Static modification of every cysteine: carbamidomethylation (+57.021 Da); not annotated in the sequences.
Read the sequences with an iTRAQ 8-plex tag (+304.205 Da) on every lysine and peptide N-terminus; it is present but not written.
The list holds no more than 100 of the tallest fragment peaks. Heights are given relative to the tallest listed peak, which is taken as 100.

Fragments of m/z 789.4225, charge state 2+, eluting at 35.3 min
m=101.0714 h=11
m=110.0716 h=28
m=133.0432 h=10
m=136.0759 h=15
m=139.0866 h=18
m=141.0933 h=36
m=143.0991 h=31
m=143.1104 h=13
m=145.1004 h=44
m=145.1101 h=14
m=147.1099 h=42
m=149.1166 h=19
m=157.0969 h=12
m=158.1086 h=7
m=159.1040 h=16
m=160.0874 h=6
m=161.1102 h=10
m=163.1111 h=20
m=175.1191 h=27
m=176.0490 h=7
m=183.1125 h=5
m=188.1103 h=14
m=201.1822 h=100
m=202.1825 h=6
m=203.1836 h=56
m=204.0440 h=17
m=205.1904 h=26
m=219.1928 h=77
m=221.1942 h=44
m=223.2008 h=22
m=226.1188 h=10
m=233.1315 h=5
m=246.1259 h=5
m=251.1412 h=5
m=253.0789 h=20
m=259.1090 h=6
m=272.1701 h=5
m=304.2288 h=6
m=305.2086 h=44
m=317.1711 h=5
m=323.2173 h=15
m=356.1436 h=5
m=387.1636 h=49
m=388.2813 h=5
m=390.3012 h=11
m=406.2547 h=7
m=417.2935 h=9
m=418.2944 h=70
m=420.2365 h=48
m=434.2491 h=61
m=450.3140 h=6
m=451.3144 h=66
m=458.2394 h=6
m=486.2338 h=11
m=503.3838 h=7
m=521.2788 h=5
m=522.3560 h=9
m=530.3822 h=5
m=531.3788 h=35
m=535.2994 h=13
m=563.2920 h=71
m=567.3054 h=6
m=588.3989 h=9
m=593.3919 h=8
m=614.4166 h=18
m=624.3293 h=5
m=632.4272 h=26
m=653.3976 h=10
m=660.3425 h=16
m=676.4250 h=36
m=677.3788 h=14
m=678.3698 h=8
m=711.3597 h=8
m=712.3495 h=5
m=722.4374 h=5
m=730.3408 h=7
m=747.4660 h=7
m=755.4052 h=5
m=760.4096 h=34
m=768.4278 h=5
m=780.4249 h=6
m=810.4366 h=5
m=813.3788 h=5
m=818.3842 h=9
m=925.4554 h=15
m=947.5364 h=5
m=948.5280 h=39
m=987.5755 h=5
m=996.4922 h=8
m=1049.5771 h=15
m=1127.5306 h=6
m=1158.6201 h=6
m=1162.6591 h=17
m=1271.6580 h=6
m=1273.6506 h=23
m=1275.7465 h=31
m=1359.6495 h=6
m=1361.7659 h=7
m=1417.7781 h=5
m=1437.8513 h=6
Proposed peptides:
1) DFGSVDAMK: very likely, 90%
PTMs: only the fixed ones; Molecular formula: C55[13C]14H112N16[15N]2O21S; Calculated monoisotopic mass: 1576.8381 Da; Intensity explained: 14%; Bonds covered: 8 of 8; Measured neutral mass: 1576.830 Da
Fragment annotation: b1 = 420.2365; y5^2+ = 434.2491; y1 = 451.3144; b2 = 567.3054; b3 = 624.3293; y3 = 653.3976; b4 = 711.3597; y4 = 768.4278; precursor-18^2+ = 780.4249; b5 = 810.4366; b6 = 925.4554; b7 = 996.4922; b8 = 1127.5306; y8 = 1158.6201

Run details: Sample species: Penaeus vannamei. Experimental condition: material: hepatopancreas; treatment: white spot syndrome virus infection; time: 12 h post infection. Proteins were proteolysed with trypsin. Measured on Q Exactive HF.